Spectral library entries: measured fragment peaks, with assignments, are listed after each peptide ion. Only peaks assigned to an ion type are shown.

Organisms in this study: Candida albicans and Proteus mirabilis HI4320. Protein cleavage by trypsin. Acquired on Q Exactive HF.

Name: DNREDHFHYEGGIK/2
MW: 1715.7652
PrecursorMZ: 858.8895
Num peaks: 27
129.102 432 y1-H2O
130.087 280 y1-NH3
136.076 207 imm Y
147.113 581 y1
244.093 116 internal-EGG
260.198 185 y2
293.112 107 internal-YE
301.128 139 internal-HY
317.216 185 y3
374.239 916 y4
386.179 145 b3
407.155 156 internal-YEGG
485.270 190 y5-H2O
503.282 500 y5
515.219 591 b4
526.221 176 b8++
630.246 999 b5
666.346 640 y6
672.276 191 b10++
729.294 221 b12++
767.307 328 b6
801.377 170 y13++
803.405 380 y7
886.374 323 a7
914.378 535 b7
950.465 125 y8
1051.436 273 b8
Certainty: confident, 99%

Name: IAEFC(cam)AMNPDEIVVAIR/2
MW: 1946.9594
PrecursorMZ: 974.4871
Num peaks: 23
120.081 466 imm F
133.043 174 imm C(cam)
157.134 265 a2
175.119 477 y1
185.128 573 b2
201.087 216 internal-AE
213.159 92 internal-IV
232.074 143 internal-C(cam)A
308.104 128 internal-FC(cam)
314.171 261 b3
359.241 287 y3
379.143 171 internal-FC(cam)A
455.214 113 internal-PDEI
458.307 132 y4
508.187 134 internal-AEFC(cam)
554.282 111 internal-PDEIV
557.371 86 y5
670.457 142 y6
799.507 369 y7
1011.581 999 y9
1125.629 414 y10
1256.665 287 y11
1327.693 213 y12
Certainty: confident, 99%

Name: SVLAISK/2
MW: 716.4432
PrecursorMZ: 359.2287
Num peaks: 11
129.103 494 y1-H2O
130.087 250 y1-NH3
147.113 370 y1
159.113 999 a2
187.108 118 b2
201.124 48 y4-NH3++
216.134 95 y2-H2O
234.145 444 y2
347.230 110 y3
418.265 127 y4
531.349 129 y5
Certainty: confident, 99%

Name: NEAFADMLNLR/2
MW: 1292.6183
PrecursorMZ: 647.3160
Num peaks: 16
120.081 719 imm F
175.119 438 y1
200.139 113 internal-LN-CO
216.097 567 a2
226.082 257 b2-H2O
227.066 228 b2-NH3
228.134 120 internal-LN
244.092 999 b2
298.102 250 b3-NH3
315.131 512 b3
385.222 115 y3-NH3
515.335 179 y4
761.396 333 y6
832.430 606 y7
979.495 453 y8
1050.530 378 y9
Certainty: confident, 99%